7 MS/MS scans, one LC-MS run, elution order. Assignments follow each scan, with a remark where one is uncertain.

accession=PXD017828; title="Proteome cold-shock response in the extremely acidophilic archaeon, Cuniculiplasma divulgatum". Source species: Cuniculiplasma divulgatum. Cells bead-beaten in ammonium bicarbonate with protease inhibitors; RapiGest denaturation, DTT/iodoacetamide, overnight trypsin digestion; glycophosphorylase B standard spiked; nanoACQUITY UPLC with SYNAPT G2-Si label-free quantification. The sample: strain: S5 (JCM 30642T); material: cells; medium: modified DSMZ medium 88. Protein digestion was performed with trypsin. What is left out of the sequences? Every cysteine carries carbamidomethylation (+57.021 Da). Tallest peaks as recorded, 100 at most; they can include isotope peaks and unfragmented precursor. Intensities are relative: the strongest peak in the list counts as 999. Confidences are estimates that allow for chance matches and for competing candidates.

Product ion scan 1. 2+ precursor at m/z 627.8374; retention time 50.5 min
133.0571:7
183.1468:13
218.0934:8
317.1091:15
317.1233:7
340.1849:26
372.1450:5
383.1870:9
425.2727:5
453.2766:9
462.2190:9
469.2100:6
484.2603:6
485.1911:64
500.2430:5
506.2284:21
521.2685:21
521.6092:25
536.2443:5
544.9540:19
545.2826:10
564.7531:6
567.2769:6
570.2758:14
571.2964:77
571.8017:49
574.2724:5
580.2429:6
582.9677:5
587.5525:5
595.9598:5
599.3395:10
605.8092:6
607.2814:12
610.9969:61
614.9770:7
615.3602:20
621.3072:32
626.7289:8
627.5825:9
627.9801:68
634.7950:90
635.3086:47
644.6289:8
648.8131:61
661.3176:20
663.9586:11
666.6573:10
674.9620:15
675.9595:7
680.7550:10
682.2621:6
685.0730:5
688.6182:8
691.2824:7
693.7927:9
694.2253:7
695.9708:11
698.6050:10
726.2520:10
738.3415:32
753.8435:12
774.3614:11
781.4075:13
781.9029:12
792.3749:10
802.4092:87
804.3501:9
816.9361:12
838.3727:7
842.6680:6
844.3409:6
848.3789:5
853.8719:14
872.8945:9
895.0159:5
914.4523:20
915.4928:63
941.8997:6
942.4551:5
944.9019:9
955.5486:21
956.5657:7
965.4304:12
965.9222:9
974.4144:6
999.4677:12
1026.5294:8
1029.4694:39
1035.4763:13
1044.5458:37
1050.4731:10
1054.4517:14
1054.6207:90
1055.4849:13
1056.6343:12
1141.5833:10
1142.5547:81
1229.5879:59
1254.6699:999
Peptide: LPEIAENDVVR (confidence 90%)
Precursor error: -1.1 ppm | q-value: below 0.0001
Fragment annotation: 183.1468 -> a2 | 340.1849 -> b3 | 453.2766 -> b4 | 571.2964 -> y10++ | 571.8017 -> y10++ isotope | 802.4092 -> y7 | 915.4928 -> y8 | 1026.5294 -> y9-H2O | 1044.5458 -> y9 | 1141.5833 -> y10 | 1254.6699 -> prec

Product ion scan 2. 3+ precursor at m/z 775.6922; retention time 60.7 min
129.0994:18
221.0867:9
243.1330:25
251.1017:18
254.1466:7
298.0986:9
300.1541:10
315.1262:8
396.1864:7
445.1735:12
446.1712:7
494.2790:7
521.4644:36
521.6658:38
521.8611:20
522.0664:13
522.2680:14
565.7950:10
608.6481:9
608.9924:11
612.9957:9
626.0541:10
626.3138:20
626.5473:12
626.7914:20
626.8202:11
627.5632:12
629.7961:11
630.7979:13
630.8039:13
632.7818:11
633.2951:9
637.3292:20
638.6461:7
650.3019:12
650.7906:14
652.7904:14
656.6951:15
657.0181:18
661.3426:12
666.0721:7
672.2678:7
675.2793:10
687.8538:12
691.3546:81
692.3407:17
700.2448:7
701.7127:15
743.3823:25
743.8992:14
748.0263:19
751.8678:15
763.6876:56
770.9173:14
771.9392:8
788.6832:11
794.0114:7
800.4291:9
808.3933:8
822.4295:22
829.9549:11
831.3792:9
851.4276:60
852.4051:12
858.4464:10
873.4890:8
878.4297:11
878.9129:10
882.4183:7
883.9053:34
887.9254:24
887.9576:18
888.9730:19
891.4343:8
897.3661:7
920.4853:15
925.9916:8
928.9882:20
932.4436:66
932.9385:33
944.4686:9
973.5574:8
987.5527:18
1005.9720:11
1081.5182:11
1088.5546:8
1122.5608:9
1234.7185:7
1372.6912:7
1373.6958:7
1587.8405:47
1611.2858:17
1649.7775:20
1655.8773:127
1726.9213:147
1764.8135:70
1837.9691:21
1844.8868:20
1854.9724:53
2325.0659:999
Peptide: QGEFVDFCTGPHVPDTSYIR (confidence 90%)
Precursor error: +0.7 ppm | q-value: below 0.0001 | Taxon: Cuniculiplasma divulgatum
Fragment annotation: 298.0986 -> b3-NH3 | 315.1262 -> b3 | 445.1735 -> b4-NH3 | 751.8678 -> y13++ | 851.4276 -> y7 | 932.4436 -> y16++ | 932.9385 -> y16++ isotope | 1005.9720 -> y17++ | 1649.7775 -> y14 | 1764.8135 -> y15 | 2325.0659 -> prec

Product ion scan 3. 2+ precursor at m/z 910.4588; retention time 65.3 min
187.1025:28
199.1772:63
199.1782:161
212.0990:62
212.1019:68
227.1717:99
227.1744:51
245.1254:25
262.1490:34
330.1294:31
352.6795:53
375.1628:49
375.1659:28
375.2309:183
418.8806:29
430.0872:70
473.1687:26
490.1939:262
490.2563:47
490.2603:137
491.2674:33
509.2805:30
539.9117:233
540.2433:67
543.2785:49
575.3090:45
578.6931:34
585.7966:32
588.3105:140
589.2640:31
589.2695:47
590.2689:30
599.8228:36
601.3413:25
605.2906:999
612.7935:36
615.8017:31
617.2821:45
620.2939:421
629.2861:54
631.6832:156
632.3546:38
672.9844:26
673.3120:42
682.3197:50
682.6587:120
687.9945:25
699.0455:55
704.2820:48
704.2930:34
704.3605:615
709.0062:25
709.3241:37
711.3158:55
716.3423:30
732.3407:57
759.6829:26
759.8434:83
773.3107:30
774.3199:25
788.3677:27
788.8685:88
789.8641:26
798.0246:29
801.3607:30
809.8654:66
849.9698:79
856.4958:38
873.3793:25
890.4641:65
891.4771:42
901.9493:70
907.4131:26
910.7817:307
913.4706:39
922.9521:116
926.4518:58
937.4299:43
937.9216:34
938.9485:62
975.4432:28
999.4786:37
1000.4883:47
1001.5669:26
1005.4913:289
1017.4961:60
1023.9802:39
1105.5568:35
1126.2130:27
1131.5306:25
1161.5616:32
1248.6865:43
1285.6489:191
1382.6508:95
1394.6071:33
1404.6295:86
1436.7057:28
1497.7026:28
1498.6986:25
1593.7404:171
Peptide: ILPNYDVDSVVDDISR (confidence 99%)
Precursor error: +1.7 ppm | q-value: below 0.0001 | Taxon: Cuniculiplasma divulgatum
Fragment annotation: 199.1782 -> a2 | 212.1019 -> internal PN | 227.1744 -> b2 | 245.1254 -> y2-NH3 | 262.1490 -> y2 | 330.1294 -> internal DVD | 375.1659 -> internal PNY | 375.2309 -> y3 | 490.1939 -> internal PNYD | 490.2603 -> y4 | 491.2674 -> y4 isotope | 589.2640 -> internal PNYDV | 601.3413 -> b5 | 605.2906 -> y5 | 704.2930 -> internal PNYDVD | 704.3605 -> y6 | 788.3677 -> y14-H2O++ | 788.8685 -> y14-NH3++ | 890.4641 -> y8 | 901.9493 -> prec-NH3++ | 999.4786 -> b9-H2O | 1005.4913 -> y9 | 1017.4961 -> b9 | 1382.6508 -> y12 | 1593.7404 -> y14

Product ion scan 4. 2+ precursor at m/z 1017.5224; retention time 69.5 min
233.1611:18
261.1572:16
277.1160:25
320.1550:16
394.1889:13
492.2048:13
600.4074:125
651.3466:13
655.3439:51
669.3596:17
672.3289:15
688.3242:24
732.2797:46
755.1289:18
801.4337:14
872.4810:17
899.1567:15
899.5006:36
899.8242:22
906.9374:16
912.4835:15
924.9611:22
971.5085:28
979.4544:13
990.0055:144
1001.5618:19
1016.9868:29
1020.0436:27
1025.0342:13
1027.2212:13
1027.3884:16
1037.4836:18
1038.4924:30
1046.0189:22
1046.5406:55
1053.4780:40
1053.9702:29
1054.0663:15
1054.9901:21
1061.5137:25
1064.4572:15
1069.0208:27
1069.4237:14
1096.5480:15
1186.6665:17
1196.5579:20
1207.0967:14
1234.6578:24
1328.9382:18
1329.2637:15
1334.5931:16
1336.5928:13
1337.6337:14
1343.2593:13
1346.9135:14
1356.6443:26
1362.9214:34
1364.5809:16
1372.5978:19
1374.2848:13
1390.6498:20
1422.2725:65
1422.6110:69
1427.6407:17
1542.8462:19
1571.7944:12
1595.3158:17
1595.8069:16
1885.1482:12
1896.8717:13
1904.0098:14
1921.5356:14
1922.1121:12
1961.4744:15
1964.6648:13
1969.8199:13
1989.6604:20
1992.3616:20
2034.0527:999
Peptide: ETFNPVIYVPDGEIDVVK (confidence 60%)
Fragment annotation: 492.2048 -> b4 | 688.3242 -> b6 | 971.5085 -> y9 | 1542.8462 -> y14 | 2034.0527 -> prec

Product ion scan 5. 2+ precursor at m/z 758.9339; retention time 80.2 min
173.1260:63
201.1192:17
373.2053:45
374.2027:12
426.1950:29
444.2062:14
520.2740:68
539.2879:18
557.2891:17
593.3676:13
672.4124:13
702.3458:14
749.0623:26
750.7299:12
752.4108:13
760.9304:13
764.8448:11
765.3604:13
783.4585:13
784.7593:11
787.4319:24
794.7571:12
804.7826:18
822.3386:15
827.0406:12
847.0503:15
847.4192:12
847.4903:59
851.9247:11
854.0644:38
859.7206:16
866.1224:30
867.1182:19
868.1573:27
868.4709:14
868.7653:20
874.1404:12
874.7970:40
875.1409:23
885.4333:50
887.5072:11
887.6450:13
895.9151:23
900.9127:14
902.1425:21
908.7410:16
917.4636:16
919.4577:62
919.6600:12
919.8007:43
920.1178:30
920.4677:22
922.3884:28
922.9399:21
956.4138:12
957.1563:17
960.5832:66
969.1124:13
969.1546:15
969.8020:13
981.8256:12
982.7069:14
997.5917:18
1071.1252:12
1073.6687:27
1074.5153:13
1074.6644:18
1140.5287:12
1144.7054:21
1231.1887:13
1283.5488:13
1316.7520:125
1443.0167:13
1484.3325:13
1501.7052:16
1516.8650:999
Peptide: SIGDAILLLTFPEK (confidence 99%)
Precursor error: -1.1 ppm | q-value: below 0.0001 | Taxon: Cuniculiplasma divulgatum
Fragment annotation: 173.1260 -> a2 | 201.1192 -> b2 | 373.2053 -> y3 | 426.1950 -> b5-H2O | 444.2062 -> b5 | 520.2740 -> y4 | 539.2879 -> b6-H2O | 557.2891 -> b6 | 783.4585 -> b8 | 847.4903 -> y7 | 960.5832 -> y8 | 997.5917 -> b10 | 1073.6687 -> y9 | 1074.6644 -> y9 isotope | 1144.7054 -> y10 | 1316.7520 -> y12 | 1516.8650 -> prec

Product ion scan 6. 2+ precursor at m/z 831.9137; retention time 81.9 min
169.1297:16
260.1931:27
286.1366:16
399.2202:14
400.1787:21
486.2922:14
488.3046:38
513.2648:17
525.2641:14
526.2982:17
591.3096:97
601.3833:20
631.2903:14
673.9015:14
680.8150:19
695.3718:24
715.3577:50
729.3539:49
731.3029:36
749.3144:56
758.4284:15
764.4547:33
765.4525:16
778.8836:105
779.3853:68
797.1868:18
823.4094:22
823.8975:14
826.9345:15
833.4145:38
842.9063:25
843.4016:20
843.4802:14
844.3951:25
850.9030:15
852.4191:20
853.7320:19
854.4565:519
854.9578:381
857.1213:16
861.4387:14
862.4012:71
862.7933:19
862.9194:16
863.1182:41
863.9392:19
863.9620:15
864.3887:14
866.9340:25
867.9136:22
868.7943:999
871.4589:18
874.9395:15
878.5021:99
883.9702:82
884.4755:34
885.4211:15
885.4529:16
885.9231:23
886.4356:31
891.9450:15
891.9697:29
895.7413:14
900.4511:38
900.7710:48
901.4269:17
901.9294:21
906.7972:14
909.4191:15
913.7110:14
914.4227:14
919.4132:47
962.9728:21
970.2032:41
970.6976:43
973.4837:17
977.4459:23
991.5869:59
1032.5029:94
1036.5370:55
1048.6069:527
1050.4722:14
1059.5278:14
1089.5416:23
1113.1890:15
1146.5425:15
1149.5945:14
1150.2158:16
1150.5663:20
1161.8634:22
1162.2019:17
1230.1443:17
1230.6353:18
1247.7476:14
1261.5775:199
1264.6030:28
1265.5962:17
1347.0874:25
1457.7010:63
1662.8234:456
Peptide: DLGLDLLEDEDFLR (confidence 60%)
Fragment annotation: 286.1366 -> b3 | 399.2202 -> b4 | 823.4094 -> prec-NH3++ | 1149.5945 -> y9 | 1264.6030 -> y10 | 1265.5962 -> y10 isotope | 1662.8234 -> prec

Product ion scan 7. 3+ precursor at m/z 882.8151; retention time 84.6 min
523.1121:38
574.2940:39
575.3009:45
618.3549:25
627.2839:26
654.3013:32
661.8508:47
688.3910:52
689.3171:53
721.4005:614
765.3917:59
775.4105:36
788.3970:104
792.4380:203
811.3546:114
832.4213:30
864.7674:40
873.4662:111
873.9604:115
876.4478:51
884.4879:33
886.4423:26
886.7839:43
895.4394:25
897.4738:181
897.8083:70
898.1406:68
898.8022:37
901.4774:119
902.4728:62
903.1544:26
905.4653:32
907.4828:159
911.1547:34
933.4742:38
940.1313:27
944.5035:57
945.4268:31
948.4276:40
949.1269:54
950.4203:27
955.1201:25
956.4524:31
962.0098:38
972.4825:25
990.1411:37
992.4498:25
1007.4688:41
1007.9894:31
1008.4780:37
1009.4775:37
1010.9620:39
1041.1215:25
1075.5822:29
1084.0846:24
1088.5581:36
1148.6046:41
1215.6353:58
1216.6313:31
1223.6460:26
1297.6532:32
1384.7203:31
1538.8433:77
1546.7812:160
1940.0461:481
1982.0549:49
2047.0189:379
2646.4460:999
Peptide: TSTLTAISGYIPLIGGSIIVDGDNLR (confidence 90%)
Precursor error: -1.6 ppm | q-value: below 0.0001
Fragment annotation: 574.2940 -> y5 | 575.3009 -> b6 | 688.3910 -> b7 | 689.3171 -> y6 | 721.4005 -> y14++ | 775.4105 -> b8 | 788.3970 -> y7 | 901.4774 -> y8 | 902.4728 -> y8 isotope | 1215.6353 -> y12 | 1216.6313 -> y12 isotope | 1538.8433 -> y15